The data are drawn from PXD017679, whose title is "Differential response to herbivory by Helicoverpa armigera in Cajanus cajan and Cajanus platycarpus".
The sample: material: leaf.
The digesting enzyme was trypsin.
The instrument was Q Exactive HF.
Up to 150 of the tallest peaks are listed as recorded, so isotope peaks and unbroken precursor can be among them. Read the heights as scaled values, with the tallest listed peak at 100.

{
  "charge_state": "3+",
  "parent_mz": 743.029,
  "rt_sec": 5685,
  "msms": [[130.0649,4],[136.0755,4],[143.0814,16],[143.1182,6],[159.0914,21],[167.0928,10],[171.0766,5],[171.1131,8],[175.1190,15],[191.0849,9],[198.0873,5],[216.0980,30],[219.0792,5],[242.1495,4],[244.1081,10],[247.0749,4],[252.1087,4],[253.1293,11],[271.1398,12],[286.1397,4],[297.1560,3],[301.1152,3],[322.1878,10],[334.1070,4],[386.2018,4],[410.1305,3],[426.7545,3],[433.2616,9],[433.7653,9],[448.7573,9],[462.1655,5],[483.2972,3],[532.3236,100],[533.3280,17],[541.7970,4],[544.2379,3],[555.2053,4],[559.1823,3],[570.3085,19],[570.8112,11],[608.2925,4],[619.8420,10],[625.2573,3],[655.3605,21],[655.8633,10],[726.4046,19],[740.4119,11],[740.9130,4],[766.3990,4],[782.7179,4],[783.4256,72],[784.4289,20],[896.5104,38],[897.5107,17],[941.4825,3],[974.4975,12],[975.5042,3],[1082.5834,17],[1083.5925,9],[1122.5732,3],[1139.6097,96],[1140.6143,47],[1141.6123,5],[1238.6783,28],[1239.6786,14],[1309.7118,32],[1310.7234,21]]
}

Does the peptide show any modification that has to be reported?
Yes, report carbamidomethylation on H17.

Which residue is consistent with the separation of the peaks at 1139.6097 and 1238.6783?
Measured gap 99.0686 versus residue mass 99.0684: a match to valine (V).

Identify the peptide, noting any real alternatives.
AGSMDNGDGIAVGWLGH(cam)PIFR (90%)

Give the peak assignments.
143.1182 → internal-GI-CO
159.0914 → imm(W)
171.1131 → internal-GI
175.1190 → y1
191.0849 → internal-SM-CO
198.0873 → b3-H2O
216.0980 → b3
219.0792 → internal-SM
242.1495 → internal-GIA
244.1081 → internal-GW
247.0749 → internal-MD
252.1087 → internal-GH(cam)
286.1397 → internal-DGI
322.1878 → y2
334.1070 → internal-SMD
448.7573 → y7++
462.1655 → b5
532.3236 → y4
533.3280 → y4 13C
541.7970 → y8++
559.1823 → b6-NH3
570.3085 → y9++
570.8112 → y9++ 13C
619.8420 → y10++
655.3605 → y11++
655.8633 → y11++ 13C
726.4046 → y5
740.4119 → y13++
740.9130 → y13++ 13C
766.3990 → y6-NH3
783.4256 → y6
784.4289 → y6 13C
896.5104 → y7
897.5107 → y7 13C
1082.5834 → y8
1083.5925 → y8 13C
1122.5732 → y9-NH3
1139.6097 → y9
1140.6143 → y9 13C
1141.6123 → y9 13C2
1238.6783 → y10
1239.6786 → y10 13C
1309.7118 → y11
1310.7234 → y11 13C

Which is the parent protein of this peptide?
Photosystem II CP47 reaction center protein (psbB, A0A1D8DAV3), residues 332 to 352.

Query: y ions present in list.
y1, y2, y4, y5, y6, y7, y8, y9, y10, y11 and y13.

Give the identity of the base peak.
You are looking at y4 at m/z 532.3236, which corresponds to the last 4 residues (PIFR), charge 1+.

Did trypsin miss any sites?
There are none.